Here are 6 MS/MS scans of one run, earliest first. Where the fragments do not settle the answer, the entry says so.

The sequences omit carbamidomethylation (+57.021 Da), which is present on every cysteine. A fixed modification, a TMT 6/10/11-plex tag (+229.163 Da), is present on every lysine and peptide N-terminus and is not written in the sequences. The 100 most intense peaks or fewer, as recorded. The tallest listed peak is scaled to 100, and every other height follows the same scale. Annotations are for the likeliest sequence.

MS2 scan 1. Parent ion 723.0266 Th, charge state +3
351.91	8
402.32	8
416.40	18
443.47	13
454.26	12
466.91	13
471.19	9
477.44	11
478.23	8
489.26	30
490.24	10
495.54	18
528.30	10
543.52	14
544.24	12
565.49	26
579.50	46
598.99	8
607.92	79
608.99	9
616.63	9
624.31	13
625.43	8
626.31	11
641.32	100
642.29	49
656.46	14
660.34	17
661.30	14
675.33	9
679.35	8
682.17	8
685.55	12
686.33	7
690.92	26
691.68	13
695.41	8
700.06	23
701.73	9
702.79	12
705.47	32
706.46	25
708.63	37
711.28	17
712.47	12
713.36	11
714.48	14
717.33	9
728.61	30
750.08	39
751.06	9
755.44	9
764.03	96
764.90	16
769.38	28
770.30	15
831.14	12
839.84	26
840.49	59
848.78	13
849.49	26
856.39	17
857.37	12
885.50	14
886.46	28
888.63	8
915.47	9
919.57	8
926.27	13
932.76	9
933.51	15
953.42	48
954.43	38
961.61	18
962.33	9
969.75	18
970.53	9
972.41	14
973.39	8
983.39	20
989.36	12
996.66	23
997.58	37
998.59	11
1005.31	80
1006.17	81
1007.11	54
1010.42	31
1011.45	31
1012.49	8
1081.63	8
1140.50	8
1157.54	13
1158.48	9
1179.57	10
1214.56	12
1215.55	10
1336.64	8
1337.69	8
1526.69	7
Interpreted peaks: b5²⁺ 351.91, b6²⁺ 416.40, y5-NH3 454.26, b7²⁺ 466.91, y5 or b3-H2O 471.19, y11²⁺ 477.44, b3 489.26, b3 isotope 490.24, y6 528.30, b10²⁺ 579.50, b11²⁺ 607.92, y7-NH3 624.31, y7 641.32, y7 isotope 642.29, b12²⁺ 656.46, b13-H2O²⁺ 690.92, b13²⁺ 700.06, prec-H2O³⁺ 717.33, b14²⁺ 728.61, b15²⁺ 764.03, y9 769.38, y9 isotope 770.30, y19²⁺ or b17-H2O²⁺ 839.84, y10 856.39, y10 isotope 857.37, b7-NH3 915.47, y21²⁺ 926.27, y11 953.42, y11 isotope 954.43, b20²⁺ 961.61, b8-NH3 972.41, b8-NH3 isotope 973.39, y12 1010.42, y13 1081.63, b10-NH3 1140.50, b10 1157.54, b10 isotope 1158.48, b11 1214.56, b11 isotope 1215.55, y16 1336.64, b15 1526.69
Suggested sequence: SGDRGETGPAGPSGAP(+15.99)GPAGAR 0.75

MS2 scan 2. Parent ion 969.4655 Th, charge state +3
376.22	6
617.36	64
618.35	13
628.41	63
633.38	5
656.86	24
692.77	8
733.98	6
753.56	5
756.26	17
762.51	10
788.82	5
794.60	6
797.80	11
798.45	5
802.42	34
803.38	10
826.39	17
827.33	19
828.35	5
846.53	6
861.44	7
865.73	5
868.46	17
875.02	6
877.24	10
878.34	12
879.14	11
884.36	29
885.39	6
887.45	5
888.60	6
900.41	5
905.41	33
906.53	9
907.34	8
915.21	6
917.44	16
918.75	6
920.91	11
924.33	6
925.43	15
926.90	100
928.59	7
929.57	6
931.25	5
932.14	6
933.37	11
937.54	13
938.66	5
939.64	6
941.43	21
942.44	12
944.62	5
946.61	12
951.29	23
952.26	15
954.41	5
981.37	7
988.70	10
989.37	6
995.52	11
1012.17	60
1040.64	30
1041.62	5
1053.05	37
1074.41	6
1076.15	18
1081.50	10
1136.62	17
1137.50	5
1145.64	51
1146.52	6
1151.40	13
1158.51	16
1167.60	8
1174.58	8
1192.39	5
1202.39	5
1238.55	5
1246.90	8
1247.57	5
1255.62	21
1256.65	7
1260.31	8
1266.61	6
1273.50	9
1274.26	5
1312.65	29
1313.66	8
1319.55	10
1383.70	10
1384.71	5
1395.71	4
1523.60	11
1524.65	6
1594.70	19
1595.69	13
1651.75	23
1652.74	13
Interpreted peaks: b11²⁺ 756.26, y15²⁺ 827.33, y16²⁺ 877.24, y8-H2O 878.34, b14²⁺ 905.41, y17²⁺ 951.29, y21-H2O²⁺ 1158.51, y21²⁺ 1167.60, y12 1266.61, y13 1395.71
Suggested sequence: RSVASQFFTQEEGP(+15.99)SIDGMTTSER isolated at M+1 0.15; RSVASQFFTQEEGPSIDGM(+15.99)TTSER isolated at M+1 0.10
Localization is not certain.

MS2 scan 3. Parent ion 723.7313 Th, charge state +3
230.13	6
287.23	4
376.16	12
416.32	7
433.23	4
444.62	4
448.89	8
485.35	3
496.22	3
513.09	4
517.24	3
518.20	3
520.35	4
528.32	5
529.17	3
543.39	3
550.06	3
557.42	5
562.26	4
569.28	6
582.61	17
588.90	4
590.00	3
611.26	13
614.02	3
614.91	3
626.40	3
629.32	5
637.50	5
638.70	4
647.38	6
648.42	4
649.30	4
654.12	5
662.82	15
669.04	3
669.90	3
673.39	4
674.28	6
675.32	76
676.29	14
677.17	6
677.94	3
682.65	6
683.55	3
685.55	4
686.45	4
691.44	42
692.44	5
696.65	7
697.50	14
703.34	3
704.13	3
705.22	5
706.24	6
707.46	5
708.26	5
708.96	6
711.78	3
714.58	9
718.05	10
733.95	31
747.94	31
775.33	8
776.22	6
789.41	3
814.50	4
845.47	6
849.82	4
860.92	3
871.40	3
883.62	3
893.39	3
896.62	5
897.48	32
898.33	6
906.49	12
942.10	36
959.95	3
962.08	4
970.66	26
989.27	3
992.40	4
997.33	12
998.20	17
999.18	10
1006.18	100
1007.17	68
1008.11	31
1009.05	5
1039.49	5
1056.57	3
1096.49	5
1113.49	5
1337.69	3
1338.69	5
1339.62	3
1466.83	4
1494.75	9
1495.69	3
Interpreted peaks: b1 287.23, y1 376.16, b4 528.32, y3 562.26, b12²⁺ 662.82, y12²⁺ 669.90, y4 or b5 675.32, b13²⁺ 691.44, prec-H2O³⁺ 718.05, y13²⁺ or b14²⁺ 747.94, y6 845.47, b7-NH3 871.40, y16²⁺ 893.39, b17²⁺ 897.48, y17²⁺ 942.10, y12 1338.69, y12 isotope 1339.62, y13 or b14 1494.75
Suggested sequence: GPSGFRGPAGPNGIP(+15.99)GEK 0.75

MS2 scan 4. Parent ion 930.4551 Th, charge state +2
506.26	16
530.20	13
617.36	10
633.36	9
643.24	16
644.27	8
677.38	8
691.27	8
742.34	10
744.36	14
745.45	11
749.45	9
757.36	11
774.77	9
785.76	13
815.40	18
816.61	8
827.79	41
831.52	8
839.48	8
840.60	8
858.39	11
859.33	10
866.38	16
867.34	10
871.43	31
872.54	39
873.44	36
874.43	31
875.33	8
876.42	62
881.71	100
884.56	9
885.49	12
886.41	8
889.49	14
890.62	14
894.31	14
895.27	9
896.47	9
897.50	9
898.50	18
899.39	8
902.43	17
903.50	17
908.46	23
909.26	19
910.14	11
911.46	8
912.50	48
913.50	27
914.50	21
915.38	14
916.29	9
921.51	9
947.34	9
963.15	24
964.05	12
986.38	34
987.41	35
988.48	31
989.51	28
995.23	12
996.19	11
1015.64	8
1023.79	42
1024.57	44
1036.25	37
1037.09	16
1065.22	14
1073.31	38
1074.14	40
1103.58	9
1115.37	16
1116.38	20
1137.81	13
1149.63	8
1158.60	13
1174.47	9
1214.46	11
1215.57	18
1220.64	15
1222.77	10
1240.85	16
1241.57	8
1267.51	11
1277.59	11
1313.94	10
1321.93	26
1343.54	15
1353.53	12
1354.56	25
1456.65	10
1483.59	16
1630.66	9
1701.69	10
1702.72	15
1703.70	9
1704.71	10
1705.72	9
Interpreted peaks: b2 506.26, y12²⁺ 742.34, b5 871.43, y7 874.43, y7 isotope 875.33, prec-H2O²⁺ 921.51, b6 986.38, y8 989.51, b7 1115.37, b8 1214.46, y10 1267.51, b9 1343.54, y11 1354.56, b10 1456.65, y12 1483.59
Suggested sequence: FESYDDEVQ(+0.98)LTQR 0.35; FESYDDEVQLTQR isolated at M+1 0.30
Deamidation and a 13C precursor both add about 1 Da.

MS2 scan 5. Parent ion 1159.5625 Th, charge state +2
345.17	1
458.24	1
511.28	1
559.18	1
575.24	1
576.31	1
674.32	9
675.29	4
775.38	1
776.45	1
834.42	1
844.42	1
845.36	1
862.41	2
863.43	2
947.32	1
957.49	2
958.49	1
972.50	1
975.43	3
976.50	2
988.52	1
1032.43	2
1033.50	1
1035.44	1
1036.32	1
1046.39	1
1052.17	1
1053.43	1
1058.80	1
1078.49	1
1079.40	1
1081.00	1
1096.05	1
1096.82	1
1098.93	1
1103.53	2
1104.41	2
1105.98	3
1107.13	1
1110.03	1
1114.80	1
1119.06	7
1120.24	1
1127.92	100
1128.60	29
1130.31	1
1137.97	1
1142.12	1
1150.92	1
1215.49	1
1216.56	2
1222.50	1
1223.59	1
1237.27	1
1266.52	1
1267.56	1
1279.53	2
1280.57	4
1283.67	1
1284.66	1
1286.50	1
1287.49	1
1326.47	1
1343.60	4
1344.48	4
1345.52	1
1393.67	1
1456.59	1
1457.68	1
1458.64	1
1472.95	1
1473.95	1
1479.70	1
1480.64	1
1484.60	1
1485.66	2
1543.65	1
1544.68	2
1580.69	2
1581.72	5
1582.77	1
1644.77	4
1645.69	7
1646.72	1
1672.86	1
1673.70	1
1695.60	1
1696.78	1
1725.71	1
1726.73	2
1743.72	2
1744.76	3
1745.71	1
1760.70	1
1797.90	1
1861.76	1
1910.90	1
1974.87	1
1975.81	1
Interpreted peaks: b4 674.32, b4 isotope 675.29, b6 862.41, b7 975.43, b7 isotope 976.50, b8 1032.43, b8 isotope 1033.50, b9 1103.53, b9 isotope 1104.41, y12 1343.60, y12 isotope 1344.48
Suggested sequence: DITDTSIGAYW(+31.99)TSAP(+15.99)GMVR 0.25; DITDTSIGAYW(+31.99)TSAPGM(+15.99)VR 0.10
Localization is not certain.

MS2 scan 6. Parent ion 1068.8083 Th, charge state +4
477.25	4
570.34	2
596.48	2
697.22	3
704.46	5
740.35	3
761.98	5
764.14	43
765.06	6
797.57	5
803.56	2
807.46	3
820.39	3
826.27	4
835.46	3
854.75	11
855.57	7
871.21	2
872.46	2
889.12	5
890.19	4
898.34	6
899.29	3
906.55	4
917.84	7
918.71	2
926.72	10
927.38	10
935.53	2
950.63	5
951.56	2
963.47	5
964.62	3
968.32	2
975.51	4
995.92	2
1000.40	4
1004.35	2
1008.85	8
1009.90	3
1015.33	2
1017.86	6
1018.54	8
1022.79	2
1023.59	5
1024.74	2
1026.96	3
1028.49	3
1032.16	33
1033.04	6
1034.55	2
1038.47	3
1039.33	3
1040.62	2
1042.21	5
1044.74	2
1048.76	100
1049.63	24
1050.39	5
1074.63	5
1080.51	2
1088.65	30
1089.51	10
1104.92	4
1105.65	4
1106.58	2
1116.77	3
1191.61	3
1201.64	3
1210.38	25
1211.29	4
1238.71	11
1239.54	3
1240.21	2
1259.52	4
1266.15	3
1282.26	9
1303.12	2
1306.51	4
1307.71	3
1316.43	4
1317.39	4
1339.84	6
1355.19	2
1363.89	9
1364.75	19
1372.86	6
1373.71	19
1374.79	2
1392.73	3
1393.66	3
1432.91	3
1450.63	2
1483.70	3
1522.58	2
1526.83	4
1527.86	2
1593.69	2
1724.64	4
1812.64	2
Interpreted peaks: y12²⁺ 764.14, b13²⁺ 854.75, b15²⁺ 927.38, y7 950.63, y7 isotope 951.56, b6 963.47, b6 isotope 964.62, b17²⁺ 1032.16, y17²⁺ 1048.76, b18²⁺ or y8-H2O 1088.65, b8 1191.61, y20²⁺ 1210.38, y21²⁺ 1238.71, y22²⁺ 1282.26, b9 1306.51, y23²⁺ 1339.84, y25²⁺ 1432.91, b11 1522.58, y12 1526.83, y12 isotope 1527.86, b12 1593.69
Suggested sequence: EHPELQVEDTDADSGPLIPEETLPPPERPPPSPVK isolated at M+1 0.99
Bond coverage: 13 of 34
Order not fixed by the main ion series: E1-Q6, V7-E8, P16-L17, P19-L23, P24-R28, P29-K35

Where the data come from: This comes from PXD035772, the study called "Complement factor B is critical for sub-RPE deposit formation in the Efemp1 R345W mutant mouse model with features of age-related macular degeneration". Sampled organism(s): Mus musculus. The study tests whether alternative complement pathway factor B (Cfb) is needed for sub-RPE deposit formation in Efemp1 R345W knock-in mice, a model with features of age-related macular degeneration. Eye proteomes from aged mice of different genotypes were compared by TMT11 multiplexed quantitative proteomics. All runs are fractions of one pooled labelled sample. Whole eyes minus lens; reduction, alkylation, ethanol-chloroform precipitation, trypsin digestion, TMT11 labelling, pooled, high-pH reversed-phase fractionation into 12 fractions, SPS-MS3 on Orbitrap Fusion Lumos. Protein cleavage by trypsin. Instrument = Orbitrap Fusion Lumos; fragmentation = CID. The fragment scans are low resolution (about ±0.5 m/z).